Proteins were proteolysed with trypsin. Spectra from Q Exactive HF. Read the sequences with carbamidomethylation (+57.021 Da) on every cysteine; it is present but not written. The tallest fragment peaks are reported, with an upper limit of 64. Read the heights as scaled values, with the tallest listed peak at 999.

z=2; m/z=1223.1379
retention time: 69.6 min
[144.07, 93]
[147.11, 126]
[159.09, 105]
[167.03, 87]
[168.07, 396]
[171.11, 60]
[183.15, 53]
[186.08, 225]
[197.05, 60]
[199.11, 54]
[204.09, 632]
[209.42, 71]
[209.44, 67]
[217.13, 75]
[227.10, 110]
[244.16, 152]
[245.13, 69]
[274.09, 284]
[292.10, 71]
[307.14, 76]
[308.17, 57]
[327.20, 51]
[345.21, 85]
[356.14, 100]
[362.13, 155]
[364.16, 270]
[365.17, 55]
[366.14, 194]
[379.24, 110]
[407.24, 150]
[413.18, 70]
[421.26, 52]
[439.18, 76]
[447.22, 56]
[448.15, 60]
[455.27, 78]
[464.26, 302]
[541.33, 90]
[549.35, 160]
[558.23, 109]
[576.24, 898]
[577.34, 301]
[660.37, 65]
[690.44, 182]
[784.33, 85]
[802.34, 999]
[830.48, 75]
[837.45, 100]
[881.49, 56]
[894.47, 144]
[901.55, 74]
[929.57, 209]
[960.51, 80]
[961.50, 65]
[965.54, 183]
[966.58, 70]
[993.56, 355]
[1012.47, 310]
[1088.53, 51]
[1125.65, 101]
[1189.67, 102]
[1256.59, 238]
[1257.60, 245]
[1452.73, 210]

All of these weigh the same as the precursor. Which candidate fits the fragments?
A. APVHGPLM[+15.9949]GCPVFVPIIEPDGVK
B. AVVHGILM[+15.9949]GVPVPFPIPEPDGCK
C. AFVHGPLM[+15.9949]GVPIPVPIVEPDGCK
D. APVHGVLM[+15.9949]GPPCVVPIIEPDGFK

Chosen: B (AVVHGILM[+15.9949]GVPVPFPIPEPDGCK). Ion types: b and y; matched: 1 for A, 17 for B, 4 for C and 1 for D.

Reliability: confident
Ion assignments: y1 +K 147.11; y2 +C 307.14; y3 +G 364.16; y5 +PD 576.24; y7 +PE 802.34; y9 +PI 1012.47; y11 +PF 1256.59; y13 +PV 1452.73; y20 2+ 1088.53; b2 +AV 171.11; b4 +VH 407.24; b5 +G 464.26; b6 +I 577.34; b8 +LM[+15.9949] 837.45; b9 +G 894.47; b10 +V 993.56; b12 +PV 1189.67; y5-H2O 558.23; y7-H2O 784.33; a4 379.24; a6 549.35; int(PF-CO) 217.13; int(PF) 245.13; int(HGI) 308.17; int(HGIL) 421.26; int(PEPD) 439.18; y11 isotope 1257.60